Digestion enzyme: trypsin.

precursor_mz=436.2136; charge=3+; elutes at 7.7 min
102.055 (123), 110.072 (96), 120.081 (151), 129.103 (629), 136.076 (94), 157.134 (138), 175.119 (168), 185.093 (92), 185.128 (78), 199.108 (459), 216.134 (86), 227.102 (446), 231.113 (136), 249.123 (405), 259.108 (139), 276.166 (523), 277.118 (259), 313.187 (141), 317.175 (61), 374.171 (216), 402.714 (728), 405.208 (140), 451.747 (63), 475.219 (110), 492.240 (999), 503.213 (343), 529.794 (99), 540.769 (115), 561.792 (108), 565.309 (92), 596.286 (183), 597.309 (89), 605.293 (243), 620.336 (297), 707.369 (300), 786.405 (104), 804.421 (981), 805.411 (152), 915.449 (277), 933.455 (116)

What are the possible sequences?
PEFEPSKSETR
Confidence: almost certain, 99%
Runners-up: -

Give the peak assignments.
{"y4": 492.240, "y7": 804.421, "y7++": 402.714, "y2": 276.166, "a2": 199.108, "b2": 227.102, "internal-EF-CO": 249.123, "b4": 503.213, "y6": 707.369, "y5": 620.336, "y8-H2O": 915.449, "internal-EF": 277.118, "y10++": 605.293, "b3": 374.171, "y10-H2O++": 596.286, "y1": 175.119, "imm. F": 120.081, "internal-PSK": 313.187, "y3": 405.208, "internal-EF-H2O": 259.108, "imm. E": 102.055, "y8": 933.455, "y9++": 540.769, "y4-NH3": 475.219, "y7-H2O": 786.405, "internal-PS": 185.093, "internal-SK": 216.134}

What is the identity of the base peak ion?
The signal at m/z 492.240 is annotated y4: the last 4 residues (SETR), charge 1+.

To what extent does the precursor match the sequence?
theoretical_mz=436.2140; error=-0.9 ppm.

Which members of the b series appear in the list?
b2, b3 and b4.

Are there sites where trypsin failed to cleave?
After K7; 1 in total.